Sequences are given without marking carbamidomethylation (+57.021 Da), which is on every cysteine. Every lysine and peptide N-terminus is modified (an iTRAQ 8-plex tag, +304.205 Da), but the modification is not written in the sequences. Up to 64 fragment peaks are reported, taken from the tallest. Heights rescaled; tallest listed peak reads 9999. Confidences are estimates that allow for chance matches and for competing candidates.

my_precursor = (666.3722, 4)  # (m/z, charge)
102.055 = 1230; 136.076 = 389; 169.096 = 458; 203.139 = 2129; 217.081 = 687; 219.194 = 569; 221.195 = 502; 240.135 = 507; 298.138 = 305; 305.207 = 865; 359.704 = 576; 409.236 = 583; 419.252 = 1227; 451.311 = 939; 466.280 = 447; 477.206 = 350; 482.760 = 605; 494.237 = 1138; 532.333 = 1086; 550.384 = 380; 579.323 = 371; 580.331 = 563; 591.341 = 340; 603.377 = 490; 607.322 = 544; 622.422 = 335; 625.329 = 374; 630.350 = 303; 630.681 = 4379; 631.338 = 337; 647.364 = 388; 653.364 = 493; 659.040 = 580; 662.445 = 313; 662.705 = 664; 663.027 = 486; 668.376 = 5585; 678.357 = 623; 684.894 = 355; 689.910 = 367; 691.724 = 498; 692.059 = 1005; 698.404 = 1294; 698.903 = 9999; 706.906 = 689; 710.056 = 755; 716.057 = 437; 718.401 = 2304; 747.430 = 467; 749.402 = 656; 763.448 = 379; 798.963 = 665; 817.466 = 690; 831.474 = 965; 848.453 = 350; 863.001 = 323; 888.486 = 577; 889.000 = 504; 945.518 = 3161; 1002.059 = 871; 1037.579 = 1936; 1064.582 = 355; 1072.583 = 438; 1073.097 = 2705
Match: NIADVM(ox)KPPANNLAAVSEIA [confident, 99%]
Modifications: oxidation on M6 | Monoisotopic mass: 2661.4621 Da | Error: -0.9 ppm | Explained intensity: 50% | Source protein: Uncharacterized protein (PTTT1_LOCUS39335, A0A8J9X6U3) | Position in protein: 427-446 | Precursor neutral mass: 2661.460 Da | Order not shown by the fragments: M6-K7, P9-A10, V16-E18, I19-A20
What each peak is:
immonium E	102.055
int PA	169.096
y2	203.139
int SE	217.081
b1	419.252
int PPANN	494.237
b2	532.333
b3	603.377
b7²⁺	698.903
b4	718.401
b8²⁺	747.430
b5	817.466
b10²⁺	831.474
b11²⁺	888.486
b12²⁺	945.518
b13²⁺	1002.059
b14²⁺	1037.579
b15-NH3²⁺	1064.582
b15²⁺	1073.097

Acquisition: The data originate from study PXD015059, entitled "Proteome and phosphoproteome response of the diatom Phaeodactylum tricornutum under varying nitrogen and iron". The sample material stems from Phaeodactylum tricornutum. The protein sample was treated with trypsin for digestion. Mass spectrometer: LTQ Orbitrap Velos.